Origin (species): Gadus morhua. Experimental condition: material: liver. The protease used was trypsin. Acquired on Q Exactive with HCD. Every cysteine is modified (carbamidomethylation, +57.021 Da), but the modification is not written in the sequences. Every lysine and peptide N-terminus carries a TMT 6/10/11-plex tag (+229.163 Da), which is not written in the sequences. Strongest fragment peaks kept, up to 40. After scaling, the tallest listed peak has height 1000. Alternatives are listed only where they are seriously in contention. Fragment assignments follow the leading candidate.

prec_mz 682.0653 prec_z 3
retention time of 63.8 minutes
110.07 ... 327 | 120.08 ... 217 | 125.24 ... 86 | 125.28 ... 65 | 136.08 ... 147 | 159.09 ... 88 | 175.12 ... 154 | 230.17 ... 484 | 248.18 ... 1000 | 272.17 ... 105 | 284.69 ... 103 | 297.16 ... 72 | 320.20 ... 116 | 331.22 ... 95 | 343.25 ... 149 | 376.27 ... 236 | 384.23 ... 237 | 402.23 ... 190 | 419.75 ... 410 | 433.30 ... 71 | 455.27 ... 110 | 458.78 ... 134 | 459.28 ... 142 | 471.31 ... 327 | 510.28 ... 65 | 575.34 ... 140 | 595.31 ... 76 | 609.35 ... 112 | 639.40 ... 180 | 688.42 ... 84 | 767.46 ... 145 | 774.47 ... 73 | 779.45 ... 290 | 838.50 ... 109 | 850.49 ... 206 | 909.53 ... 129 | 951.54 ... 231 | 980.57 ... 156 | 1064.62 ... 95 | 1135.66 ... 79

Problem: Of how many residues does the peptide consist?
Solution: A total of 18 residues.

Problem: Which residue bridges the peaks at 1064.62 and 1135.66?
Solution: The match is alanine (A): gap 71.04, residue mass 71.04.

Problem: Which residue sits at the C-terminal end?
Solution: Residue: arginine (R).

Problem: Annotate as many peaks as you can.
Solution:
175.12 → y(1)
272.17 → y(2)
510.28 → y(4)
609.35 → y(5)
779.45 → y(7)
850.49 → y(8)
951.54 → y(9)
1064.62 → y(10)
1135.66 → y(11)
343.25 → b(1)
471.31 → b(2)
639.40 → b(4)
767.46 → b(5)
838.50 → b(6)
909.53 → b(7)
980.57 → b(8)
297.16 → int. QPA
110.07 → imm. H
230.17 → intact tag

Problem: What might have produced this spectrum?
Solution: LQPAQAAALTAGIVTHPR [99%]

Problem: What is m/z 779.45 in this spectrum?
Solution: You are looking at y(7) at m/z 779.45, which corresponds to the last 7 residues (GIVTHPR), charge 1+.

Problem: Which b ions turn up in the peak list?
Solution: b1, b2, b4, b5, b6, b7 and b8.